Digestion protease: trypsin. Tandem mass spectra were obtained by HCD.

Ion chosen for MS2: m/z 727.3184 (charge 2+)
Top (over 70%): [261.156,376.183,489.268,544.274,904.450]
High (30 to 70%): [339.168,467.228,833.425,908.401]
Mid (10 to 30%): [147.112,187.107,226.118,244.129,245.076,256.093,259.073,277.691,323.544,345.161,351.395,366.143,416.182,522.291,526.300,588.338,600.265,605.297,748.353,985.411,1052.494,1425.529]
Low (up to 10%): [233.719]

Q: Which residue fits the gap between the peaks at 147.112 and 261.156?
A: The gap is 114.044, which matches asparagine (N), residue mass 114.043.

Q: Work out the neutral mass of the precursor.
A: In daltons, 1452.622, from (m/z − 1.00728) × 2.

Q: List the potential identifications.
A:
  GTDEM[Oxidation]ANMVIDNK (prob. 99%)

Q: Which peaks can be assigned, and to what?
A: 147.11 [y1], 261.16 [y2], 376.18 [y3], 489.27 [y4], 588.34 [y5], 833.43 [y7], 904.45 [y8], 244.13 [y2-NH3], 256.09 [b3-H2O], 245.08 [internal DE], 345.16 [internal NMV]

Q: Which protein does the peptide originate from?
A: NADH-quinone oxidoreductase subunit C/D (nuoC, Q6MIR5, Bdellovibrio bacteriovorus), residues 351 to 363.